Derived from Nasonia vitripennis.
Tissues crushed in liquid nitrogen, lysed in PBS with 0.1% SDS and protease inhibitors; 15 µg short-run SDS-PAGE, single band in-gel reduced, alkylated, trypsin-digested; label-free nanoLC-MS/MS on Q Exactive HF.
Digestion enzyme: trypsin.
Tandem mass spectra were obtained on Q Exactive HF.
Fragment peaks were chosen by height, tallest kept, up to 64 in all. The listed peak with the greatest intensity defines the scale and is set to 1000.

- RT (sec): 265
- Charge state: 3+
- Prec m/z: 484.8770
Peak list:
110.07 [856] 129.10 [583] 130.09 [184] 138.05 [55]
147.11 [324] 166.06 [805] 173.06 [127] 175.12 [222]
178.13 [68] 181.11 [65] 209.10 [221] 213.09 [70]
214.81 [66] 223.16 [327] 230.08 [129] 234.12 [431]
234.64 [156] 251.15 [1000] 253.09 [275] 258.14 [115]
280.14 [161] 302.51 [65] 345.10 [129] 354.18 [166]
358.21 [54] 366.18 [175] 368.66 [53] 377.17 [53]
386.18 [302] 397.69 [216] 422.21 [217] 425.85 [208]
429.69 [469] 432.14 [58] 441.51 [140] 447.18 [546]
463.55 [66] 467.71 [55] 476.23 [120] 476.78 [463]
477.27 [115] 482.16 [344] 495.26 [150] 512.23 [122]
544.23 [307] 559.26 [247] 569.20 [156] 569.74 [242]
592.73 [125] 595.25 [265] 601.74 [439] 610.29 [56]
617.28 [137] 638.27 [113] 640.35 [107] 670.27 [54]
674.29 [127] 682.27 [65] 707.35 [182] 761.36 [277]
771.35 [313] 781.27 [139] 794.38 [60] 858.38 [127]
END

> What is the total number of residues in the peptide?
13 residues.

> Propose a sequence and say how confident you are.
IHDGGDSPDHM[Oxidation]QK
Reliability: almost certain, 99%

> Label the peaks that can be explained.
{"b2": 251.15, "Imm-H": 110.07, "y1-H2O": 129.10, "y12³⁺": 447.18, "y7²⁺": 429.69, "y11²⁺": 601.74, "a2": 223.16, "y1": 147.11, "y6": 771.35, "y10²⁺": 544.23, "y6²⁺": 386.18, "int(HD)": 253.09, "b6": 595.25, "y4": 559.26, "y11-CH4SO²⁺": 569.74, "y3": 422.21, "y7-CH4SO²⁺": 397.69, "y1-NH3": 130.09, "y6-CH4SO": 707.35, "b3": 366.18, "y6-CH4SO²⁺": 354.18, "y4²⁺": 280.14, "int(DGG)": 230.08, "int(DGGD)": 345.10, "y5": 674.29, "int(DG)": 173.06, "y7": 858.38, "y11-H2O²⁺": 592.73, "y10-CH4SO²⁺": 512.23, "y2-NH3": 258.14, "y12-CH4SO²⁺": 638.27, "int(PD)": 213.09, "parent-CH4SO³⁺": 463.55, "b7": 682.27, "y7-CH4SO": 794.38, "y5-CH4SO": 610.29, "y12²⁺": 670.27, "y3-CH4SO": 358.21, "y6-H2O²⁺": 377.17}